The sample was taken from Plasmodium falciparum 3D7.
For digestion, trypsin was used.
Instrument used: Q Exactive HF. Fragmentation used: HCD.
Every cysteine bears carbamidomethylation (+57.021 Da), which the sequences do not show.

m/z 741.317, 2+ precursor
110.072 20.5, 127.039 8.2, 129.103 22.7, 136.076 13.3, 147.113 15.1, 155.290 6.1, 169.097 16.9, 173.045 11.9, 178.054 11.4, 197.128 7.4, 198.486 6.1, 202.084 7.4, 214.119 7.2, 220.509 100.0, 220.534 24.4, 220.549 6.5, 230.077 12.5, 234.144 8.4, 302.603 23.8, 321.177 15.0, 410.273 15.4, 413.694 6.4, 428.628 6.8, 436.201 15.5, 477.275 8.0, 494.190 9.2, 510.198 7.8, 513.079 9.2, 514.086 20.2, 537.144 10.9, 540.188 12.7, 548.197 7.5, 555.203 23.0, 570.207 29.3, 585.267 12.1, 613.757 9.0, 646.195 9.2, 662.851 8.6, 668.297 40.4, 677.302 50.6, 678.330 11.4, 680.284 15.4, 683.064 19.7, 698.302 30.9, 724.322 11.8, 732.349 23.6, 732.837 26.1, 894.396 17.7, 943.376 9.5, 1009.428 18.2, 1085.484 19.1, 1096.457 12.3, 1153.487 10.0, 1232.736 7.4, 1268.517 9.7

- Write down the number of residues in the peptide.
  Peptide length = 14 residues.

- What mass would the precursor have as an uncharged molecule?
  A neutral mass of 1480.619 Da follows from (m/z − 1.00728) × 2.

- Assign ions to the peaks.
  y(1)-18 at 129.103, y(1) at 147.113, b(2) at 214.119, y(2) at 234.144, y(3) at 321.177, y(4) at 436.201, b(6)-18 at 570.207, y(6) at 678.330, y(8) at 894.396, y(9) at 1009.428, y(10) at 1096.457, y(11) at 1153.487, y(12) at 1268.517

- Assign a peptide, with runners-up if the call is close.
  VNDGSDSEELDSSK (prob. 0.99)

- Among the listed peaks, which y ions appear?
  y1, y2, y3, y4, y6, y8, y9, y10, y11 and y12.

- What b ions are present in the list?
  b2.

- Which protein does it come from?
  Early transcribed membrane protein 10.3 (PF3D7_1016900, Q8IJM9), residues 88 to 101.